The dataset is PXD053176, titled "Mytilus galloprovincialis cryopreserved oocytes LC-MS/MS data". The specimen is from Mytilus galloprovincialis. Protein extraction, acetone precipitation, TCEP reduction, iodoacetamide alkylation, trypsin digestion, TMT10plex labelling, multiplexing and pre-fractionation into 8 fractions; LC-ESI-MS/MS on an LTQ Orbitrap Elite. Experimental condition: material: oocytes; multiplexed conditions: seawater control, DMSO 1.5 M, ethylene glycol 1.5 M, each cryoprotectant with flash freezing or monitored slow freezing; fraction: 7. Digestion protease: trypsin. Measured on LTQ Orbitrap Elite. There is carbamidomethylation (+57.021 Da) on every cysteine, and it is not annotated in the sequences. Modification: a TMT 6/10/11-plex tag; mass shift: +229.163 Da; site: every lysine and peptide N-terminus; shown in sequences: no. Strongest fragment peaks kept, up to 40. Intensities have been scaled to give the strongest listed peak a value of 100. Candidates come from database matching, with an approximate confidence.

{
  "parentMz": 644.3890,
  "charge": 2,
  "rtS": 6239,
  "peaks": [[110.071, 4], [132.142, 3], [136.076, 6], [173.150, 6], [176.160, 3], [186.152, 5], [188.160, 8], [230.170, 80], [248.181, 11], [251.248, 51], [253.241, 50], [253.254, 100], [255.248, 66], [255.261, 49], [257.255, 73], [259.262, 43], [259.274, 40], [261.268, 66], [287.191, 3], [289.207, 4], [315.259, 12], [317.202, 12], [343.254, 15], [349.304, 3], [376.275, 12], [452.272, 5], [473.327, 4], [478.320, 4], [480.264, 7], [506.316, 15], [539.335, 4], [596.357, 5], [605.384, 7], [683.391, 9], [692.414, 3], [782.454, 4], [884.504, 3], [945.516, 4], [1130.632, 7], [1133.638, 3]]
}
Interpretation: LYVSGYK [probable, 90%]
PTMs: only the fixed ones
Chemical formula: C56[13C]8H100N10[15N]2O15
Calculated mass: 1286.7640 Da
Error: -0.4 ppm
Cleavages seen: 6 of 6
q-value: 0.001
Protein match: Translation initiation factor 4E (MGAL_10B077300, A0A8B6BYL3)
Taxon: Mytilus galloprovincialis
Observed mass: 1286.763 Da
Order not fixed by the main ion series: none
Fragment annotation:
136.076	imm(Y)
230.170	whole tag
315.259	a1
343.254	b1
376.275	y1
478.320	a2
506.316	b2
539.335	y2
596.357	y3
605.384	b3
683.391	y4
692.414	b4
782.454	y5
945.516	y6